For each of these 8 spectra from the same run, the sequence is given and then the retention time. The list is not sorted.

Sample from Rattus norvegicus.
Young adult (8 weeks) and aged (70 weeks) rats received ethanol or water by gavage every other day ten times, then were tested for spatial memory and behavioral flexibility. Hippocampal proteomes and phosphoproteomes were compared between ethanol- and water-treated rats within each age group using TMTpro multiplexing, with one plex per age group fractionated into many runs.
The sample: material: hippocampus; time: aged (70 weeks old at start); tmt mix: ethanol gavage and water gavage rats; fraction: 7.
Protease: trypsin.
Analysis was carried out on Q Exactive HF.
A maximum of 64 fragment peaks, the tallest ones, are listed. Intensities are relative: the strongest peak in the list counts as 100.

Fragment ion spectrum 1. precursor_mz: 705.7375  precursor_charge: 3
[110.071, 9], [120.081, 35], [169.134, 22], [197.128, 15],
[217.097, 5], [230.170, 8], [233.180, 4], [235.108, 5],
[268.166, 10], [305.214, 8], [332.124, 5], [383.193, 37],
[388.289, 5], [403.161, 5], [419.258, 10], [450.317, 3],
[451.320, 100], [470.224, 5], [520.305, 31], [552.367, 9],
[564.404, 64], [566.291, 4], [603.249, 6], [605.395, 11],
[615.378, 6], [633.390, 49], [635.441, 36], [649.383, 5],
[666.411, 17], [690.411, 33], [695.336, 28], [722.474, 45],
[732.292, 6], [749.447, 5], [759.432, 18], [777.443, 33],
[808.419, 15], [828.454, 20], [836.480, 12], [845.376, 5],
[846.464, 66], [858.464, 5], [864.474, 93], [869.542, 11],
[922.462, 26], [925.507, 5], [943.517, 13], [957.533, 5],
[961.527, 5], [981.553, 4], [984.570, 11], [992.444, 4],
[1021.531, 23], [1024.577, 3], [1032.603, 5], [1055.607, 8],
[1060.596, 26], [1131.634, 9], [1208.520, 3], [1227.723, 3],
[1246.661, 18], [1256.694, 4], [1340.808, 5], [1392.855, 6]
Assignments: Imm-F 120.081, int. PV-CO 169.134, int. PV 197.128, int. FS-H2O 217.097, int. FS 235.108, int. PVA 268.166, whole tag 305.214, int. PVAD 383.193, b1 419.258, y1 451.320, b2 520.305, y2 564.404, a3 605.395, b3-H2O 615.378, b3 633.390, y3 635.441, b4 690.411, y4 722.474, a5 749.447, b5-H2O 759.432, b5 777.443, a6 836.480, b6-H2O 846.464, b6 864.474, y5 869.542, b7-H2O 943.517, b7 961.527, y6 984.570, a8 1032.603, y7 1055.607, b8 1060.596, b9 1131.634, b10 1246.661
Peptide call: (+304.21)-NTIGSSPVADFSAIK(+304.21)
Assignment confidence: high
Eluted at 77.5 min

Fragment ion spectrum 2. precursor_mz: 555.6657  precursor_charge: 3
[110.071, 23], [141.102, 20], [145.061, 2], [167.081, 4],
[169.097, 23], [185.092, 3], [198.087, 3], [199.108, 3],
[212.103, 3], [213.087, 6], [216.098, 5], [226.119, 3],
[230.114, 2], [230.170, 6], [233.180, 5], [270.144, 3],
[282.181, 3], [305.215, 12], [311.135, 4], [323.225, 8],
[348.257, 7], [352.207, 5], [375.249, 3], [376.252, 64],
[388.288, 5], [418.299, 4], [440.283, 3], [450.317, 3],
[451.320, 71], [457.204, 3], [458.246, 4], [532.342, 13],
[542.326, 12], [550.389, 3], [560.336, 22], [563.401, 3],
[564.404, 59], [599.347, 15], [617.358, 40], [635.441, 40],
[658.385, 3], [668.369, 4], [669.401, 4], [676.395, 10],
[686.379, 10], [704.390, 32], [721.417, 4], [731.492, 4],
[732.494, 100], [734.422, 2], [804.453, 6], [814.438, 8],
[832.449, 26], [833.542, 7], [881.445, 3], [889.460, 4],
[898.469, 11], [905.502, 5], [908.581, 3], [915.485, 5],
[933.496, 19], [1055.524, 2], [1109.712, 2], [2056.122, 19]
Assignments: int. PA-CO 141.102, int. SG 145.061, int. PS-H2O 167.081, int. PA 169.097, int. PS 185.092, int. SQ-H2O 198.087, int. TP 199.108, int. QT-H2O 212.103, int. SQ 216.098, int. QT 230.114, int. TPA 270.144, int. PAL 282.181, whole tag 305.215, a1 348.257, b1 376.252, y1 451.320, int. PSGSQ 457.204, a3 532.342, b3-H2O 542.326, b3 560.336, y2 564.404, b4-H2O 599.347, b4 617.358, y3 635.441, a5 676.395, b5-H2O 686.379, b5 704.390, y4 732.494, a6 804.453, b6-H2O 814.438, b6 832.449, y5 833.542, a7 905.502, b7-H2O 915.485, b7 933.496
Peptide call: (+304.21)-APSGSQTPALK(+304.21)
Assignment confidence: high
Eluted at 44.6 min

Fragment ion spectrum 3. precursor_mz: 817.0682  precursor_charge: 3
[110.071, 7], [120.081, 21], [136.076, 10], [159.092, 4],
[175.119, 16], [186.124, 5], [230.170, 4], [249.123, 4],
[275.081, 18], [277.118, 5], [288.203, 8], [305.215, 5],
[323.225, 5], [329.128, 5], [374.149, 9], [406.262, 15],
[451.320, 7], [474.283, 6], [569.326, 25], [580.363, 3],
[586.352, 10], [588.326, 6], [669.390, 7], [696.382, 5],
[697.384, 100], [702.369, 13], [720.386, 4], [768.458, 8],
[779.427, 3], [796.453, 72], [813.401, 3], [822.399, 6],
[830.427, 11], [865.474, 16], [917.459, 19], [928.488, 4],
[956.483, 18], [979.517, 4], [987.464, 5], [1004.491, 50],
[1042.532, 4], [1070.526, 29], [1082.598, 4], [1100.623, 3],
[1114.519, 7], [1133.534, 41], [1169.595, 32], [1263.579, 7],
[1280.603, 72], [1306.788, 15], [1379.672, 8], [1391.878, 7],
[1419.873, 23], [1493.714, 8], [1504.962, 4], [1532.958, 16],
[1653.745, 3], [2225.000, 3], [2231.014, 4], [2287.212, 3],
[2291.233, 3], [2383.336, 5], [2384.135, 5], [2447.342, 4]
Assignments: Imm-F 120.081, Imm-Y 136.076, Imm-W 159.092, y1 175.119, int. FE-CO 249.123, int. C(+57.02)N 275.081, int. FE 277.118, y2 288.203, whole tag 305.215, int. VC(+57.02)N 374.149, b1 406.262, y3 474.283, b2 569.326, y4 588.326, a3 669.390, b3 697.384, y5 702.369, a4 768.458, b4-NH3 779.427, b4 796.453, y6-NH3 813.401, y6 830.427, y7 917.459, a5 928.488, b5 956.483, y8-NH3 987.464, y8 1004.491, a6 1042.532, b6 1070.526, y9 1133.534, b7 1169.595, y10-NH3 1263.579, y10 1280.603, y11 1379.672, y12 1493.714, y13 1653.745
Peptide call: (+304.21)-TYQVC(+57.02)NVFESSQNNWLR
Assignment confidence: high
Eluted at 81.7 min

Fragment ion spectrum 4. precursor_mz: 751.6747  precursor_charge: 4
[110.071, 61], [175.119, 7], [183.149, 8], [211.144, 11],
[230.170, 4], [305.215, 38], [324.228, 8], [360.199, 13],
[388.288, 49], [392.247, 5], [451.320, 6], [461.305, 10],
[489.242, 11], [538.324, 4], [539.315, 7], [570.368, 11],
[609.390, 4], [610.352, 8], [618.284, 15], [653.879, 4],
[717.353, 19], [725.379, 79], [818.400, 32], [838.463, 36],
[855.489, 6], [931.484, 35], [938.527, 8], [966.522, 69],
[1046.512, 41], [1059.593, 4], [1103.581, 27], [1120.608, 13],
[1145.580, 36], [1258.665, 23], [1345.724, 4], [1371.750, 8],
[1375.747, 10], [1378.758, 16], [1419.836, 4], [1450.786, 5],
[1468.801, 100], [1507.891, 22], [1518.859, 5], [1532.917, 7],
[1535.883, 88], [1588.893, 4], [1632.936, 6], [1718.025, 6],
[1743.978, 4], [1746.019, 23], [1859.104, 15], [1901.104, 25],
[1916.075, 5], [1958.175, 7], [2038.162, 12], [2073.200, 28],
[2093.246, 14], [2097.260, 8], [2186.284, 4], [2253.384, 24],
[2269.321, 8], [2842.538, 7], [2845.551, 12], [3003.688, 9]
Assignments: Imm-H 110.071, y1 175.119, int. PL-CO 183.149, int. PL 211.144, whole tag 305.215, int. PLL 324.228, y3 360.199, b1 392.247, y4 489.242, int. PLLVD 538.324, b2 539.315, int. HK(+304.21) 570.368, b3 610.352, y5 618.284, y6 717.353, b4 725.379, y7 818.400, b5 838.463, y8 931.484, a6 938.527, b6 966.522, y9 1046.512, b7 1103.581, y10 1145.580, y11 1258.665, y12 1371.750, y13-H2O 1450.786, y13 1468.801, a8 1507.891, b8-NH3 1518.859, b8 1535.883, b9 1632.936, a10 1718.025, b10 1746.019, b11 1859.104, y14 1901.104, b12 1958.175, y15 2038.162, b13 2073.200, b14 2186.284, b15-H2O 2269.321, precursor 3003.688
Peptide call: (+304.21)-SFADLQHK(+304.21)PLLVDLTVEEGQR
Assignment confidence: high
Eluted at 77.8 min

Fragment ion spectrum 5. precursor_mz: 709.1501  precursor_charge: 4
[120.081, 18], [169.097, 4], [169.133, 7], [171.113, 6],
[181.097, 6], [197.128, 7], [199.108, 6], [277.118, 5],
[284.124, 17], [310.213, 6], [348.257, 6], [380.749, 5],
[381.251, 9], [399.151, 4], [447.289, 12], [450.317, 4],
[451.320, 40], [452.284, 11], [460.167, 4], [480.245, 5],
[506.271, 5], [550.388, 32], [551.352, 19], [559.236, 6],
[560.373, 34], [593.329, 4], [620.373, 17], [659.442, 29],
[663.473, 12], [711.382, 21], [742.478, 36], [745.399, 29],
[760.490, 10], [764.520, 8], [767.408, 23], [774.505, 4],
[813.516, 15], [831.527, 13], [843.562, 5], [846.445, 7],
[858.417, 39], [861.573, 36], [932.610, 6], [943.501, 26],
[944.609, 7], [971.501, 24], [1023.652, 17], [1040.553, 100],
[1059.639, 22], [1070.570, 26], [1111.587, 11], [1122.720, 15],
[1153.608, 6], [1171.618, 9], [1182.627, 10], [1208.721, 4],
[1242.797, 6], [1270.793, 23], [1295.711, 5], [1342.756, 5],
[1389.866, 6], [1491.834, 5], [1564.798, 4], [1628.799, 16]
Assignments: Imm-F 120.081, int. PA 169.097, int. PV-CO 169.133, int. PT-CO 171.113, int. PT-H2O 181.097, int. PV 197.128, int. PT 199.108, int. DPA 284.124, int. PVL 310.213, a1 348.257, int. PVLA 381.251, int. DPAD 399.151, b2 447.289, int. PVLAA 452.284, int. PADPV 480.245, y4 506.271, b3 560.373, int. PADPVL 593.329, b4 659.442, b5-H2O 742.478, y7 745.399, b5 760.490, b6-H2O 813.516, b6 831.527, y8 846.445, y9 943.501, b7 944.609, y10 1040.553, b8 1059.639, y11 1111.587, y12 1182.627, y13 1295.711, b11 1342.756, y15 1491.834
Peptide call: (+304.21)-AALVTALDPADPVLAAPPTPAAPFSR
Assignment confidence: high
Eluted at 98.1 min

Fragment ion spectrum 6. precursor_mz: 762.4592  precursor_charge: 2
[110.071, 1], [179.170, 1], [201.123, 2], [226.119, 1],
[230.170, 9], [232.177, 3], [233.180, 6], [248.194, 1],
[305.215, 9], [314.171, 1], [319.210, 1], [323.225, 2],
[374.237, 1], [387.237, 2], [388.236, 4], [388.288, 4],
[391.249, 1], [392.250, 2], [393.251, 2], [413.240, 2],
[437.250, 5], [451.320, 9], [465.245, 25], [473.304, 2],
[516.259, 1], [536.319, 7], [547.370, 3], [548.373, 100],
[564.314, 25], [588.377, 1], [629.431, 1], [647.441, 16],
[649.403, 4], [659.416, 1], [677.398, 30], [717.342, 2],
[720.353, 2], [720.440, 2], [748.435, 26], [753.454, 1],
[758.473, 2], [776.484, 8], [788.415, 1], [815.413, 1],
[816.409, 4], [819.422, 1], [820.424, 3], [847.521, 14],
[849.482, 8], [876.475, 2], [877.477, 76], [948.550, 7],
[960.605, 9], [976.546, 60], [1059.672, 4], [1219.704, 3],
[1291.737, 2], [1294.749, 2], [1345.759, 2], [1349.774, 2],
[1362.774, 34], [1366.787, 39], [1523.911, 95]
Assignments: whole tag 305.215, int. LAE 314.171, int. VLAE 413.240, a1 437.250, y1 451.320, b1 465.245, a2 536.319, y2 548.373, b2 564.314, y3-H2O 629.431, y3 647.441, a3 649.403, b3 677.398, a4 720.440, b4 748.435, precursor-H2O++ 753.454, y4-H2O 758.473, y4 776.484, y5 847.521, a5 849.482, b5 877.477, a6 948.550, y6 960.605, b6 976.546, y7 1059.672, precursor 1523.911
Peptide call: (+304.21)-C(+57.02)VLAEVPK(+304.21)
Assignment confidence: high
Eluted at 62.2 min

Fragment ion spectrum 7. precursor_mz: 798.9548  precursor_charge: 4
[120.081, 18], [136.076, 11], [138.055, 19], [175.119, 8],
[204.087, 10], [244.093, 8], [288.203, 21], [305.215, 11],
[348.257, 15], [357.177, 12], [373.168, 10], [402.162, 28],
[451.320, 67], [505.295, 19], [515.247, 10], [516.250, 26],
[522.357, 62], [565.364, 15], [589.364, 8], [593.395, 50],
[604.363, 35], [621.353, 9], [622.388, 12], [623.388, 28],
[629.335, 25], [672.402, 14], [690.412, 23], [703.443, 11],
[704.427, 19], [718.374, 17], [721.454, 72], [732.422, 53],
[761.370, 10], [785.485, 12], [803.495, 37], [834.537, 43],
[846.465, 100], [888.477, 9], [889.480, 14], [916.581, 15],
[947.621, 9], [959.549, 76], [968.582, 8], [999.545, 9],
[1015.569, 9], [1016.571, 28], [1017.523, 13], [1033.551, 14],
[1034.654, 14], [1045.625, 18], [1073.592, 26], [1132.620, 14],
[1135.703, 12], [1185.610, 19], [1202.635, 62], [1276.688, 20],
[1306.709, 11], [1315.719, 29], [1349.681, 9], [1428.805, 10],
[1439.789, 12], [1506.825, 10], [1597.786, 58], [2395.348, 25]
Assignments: int. GGE 244.093, whole tag 305.215, a1 348.257, int. EVQ 357.177, y1 451.320, b2 505.295, y2 522.357, y3 593.395, b3 604.363, y4-H2O 703.443, y4-NH3 704.427, y4 721.454, b4 732.422, y5 834.537, b5 846.465, y6 947.621, b6 959.549, b7-NH3 999.545, b7 1016.571, y7 1034.654, b8 1073.592, y8 1135.703, b9-NH3 1185.610, b9 1202.635, b10 1315.719, b11 1428.805
Peptide call: (+304.21)-AEVQNLGGELIVSGLDSATSLIQAAK(+304.21)
Assignment confidence: high
Eluted at 103.5 min

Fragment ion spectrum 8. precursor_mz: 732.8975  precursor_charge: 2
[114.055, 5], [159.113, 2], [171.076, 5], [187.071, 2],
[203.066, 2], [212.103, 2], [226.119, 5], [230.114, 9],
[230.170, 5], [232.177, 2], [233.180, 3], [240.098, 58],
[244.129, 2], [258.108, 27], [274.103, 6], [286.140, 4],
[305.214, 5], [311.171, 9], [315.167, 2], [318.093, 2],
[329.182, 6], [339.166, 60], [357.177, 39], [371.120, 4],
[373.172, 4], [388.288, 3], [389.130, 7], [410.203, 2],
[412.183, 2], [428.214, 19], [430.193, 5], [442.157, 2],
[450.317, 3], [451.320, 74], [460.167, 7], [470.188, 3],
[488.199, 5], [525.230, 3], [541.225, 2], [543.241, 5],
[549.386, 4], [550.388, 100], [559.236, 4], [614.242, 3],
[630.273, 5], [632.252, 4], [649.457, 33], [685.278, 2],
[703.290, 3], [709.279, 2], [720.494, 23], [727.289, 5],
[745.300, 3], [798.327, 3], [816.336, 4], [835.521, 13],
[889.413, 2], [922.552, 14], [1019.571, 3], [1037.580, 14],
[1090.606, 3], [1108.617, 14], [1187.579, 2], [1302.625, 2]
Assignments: b1 114.055, b2 171.076, int. AD 187.071, int. DS 203.066, int. GSV-H2O 226.119, a3 230.114, b3-H2O 240.098, int. GSV 244.129, b3 258.108, int. ADS 274.103, int. VAD 286.140, whole tag 305.214, int. GSVA 315.167, int. DSD 318.093, a4 329.182, b4-H2O 339.166, b4 357.177, int. SVAD 373.172, int. ADSD 389.130, b5-H2O 410.203, b5 428.214, y1 451.320, b6-H2O 525.230, b6 543.241, y2 550.388, b7 630.273, y3 649.457, y4 720.494, b8-H2O 727.289, b8 745.300, b9-H2O 798.327, b9 816.336, y5 835.521, y6 922.552, y7-H2O 1019.571, y7 1037.580, y8-H2O 1090.606, y8 1108.617
Peptide call: (+42.01)-AGSVADSDAVVK(+304.21)
Assignment confidence: high
Eluted at 59.4 min